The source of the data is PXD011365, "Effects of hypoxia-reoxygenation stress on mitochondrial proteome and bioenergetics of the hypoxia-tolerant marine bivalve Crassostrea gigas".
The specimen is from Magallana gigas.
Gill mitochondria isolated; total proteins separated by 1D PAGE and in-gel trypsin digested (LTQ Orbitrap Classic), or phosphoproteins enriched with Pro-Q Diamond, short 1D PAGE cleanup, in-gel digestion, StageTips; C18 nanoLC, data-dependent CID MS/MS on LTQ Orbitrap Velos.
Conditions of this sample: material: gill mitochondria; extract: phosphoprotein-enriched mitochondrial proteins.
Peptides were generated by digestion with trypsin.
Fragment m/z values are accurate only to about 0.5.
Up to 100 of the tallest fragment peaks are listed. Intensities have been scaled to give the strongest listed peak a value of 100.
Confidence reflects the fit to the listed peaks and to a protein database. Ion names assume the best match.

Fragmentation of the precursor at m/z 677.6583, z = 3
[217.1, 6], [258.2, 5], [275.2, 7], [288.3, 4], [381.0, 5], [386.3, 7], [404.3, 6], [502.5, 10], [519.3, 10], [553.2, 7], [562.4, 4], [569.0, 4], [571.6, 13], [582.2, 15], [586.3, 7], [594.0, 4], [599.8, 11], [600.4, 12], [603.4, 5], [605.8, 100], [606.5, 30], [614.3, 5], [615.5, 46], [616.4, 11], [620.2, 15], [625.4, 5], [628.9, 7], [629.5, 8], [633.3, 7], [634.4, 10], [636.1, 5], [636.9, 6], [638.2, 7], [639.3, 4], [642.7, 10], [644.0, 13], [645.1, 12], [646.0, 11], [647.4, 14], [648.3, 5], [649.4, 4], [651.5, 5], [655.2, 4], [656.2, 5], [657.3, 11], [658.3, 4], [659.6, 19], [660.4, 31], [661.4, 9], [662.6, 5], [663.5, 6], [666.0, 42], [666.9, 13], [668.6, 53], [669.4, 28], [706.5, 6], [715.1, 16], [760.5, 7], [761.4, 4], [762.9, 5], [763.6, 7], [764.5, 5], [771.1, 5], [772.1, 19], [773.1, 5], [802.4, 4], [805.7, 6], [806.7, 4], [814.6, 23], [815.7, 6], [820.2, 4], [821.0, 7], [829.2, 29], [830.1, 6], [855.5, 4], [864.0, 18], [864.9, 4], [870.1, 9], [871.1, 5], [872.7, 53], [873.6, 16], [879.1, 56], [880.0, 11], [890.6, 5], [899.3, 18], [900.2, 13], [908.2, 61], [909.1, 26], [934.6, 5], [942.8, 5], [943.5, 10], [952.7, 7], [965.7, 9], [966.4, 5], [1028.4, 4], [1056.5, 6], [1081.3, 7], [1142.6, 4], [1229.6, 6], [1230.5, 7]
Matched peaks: 275.2 -> y2 +QK; 404.3 -> y3 +E; 519.3 -> y4 +D; 647.4 -> y5 +K; 760.5 -> y6 +I; 502.5 -> y8^2+ +NE; 1229.6 -> y10 +PE; 615.5 -> y10^2+; 715.1 -> y12^2+ +AK; 772.1 -> y13^2+ +N; 829.2 -> y14^2+ +N; 872.7 -> y15^2+ +S; 582.2 -> y15^3+; 908.2 -> y16^2+ +A; 605.8 -> y16^3+; 965.7 -> y17^2+ +D; 644.0 -> y17^3+; 217.1 -> b2 +TD; 802.4 -> b8; 1028.4 -> b10 +PE; 1142.6 -> b11 +N; 571.6 -> b11^2+; 814.6 -> b15^2+; 879.1 -> b16^2+ +E; 606.5 -> y10-H2O^2+; 657.3 -> b7-NH3; 870.1 -> b16-H2O^2+; 648.3 -> y5 isotope; 658.3 -> b7-NH3 isotope; 761.4 -> y6 isotope
Peptide candidates:
1. TDASNNAKPENEIKDEQK - 99%
PTMs: none; Molecular formula: C82H135N25O35; Bonds covered: 14 of 17; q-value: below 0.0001; Residues whose order the peaks leave open: A7-K8, P9-E10, Q17-K18